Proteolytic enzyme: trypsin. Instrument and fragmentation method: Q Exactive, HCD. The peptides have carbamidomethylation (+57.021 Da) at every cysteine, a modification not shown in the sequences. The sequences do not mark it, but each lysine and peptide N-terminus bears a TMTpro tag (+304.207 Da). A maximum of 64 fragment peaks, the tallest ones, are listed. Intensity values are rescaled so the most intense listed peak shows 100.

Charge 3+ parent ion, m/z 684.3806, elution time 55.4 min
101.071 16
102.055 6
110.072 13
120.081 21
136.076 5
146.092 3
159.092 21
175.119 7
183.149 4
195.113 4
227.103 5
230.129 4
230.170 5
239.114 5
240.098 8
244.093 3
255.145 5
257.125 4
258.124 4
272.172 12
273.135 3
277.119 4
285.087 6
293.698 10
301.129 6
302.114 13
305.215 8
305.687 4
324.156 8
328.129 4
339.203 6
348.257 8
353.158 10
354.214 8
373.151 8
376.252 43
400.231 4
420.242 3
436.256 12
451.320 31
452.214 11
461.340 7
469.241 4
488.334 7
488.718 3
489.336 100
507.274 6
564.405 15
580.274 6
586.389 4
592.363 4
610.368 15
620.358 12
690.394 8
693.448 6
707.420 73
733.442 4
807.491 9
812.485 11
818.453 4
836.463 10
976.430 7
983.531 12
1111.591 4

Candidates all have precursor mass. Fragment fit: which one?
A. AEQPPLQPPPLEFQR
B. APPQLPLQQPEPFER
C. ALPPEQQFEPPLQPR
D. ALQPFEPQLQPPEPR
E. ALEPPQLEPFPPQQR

C, i.e. ALPPEQQFEPPLQPR. A count of matched b and y ions gives 4 for A, 2 for B, 14 for C, 5 for D and 5 for E.

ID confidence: 99%
Labelled peaks:
101.07	imm Q
102.06	imm E
120.08	imm F
175.12	y1
195.11	PP internal
227.10	PE internal
255.15	y2-17
257.13	QQ internal
272.17	y2
277.12	FE internal
305.22	whole tag
305.69	y5^2
324.16	PPE internal
339.20	PLQ internal
348.26	a1
354.21	y6^2
376.25	b1
400.23	y3
436.26	PPLQ internal
452.21	PPEQ internal
461.34	a2
489.34	b2
580.27	PPEQQ internal
586.39	b3
610.37	y5
690.39	y6-17
707.42	y6
812.49	b5
818.45	y7-18
836.46	y7
983.53	y8
1111.59	y9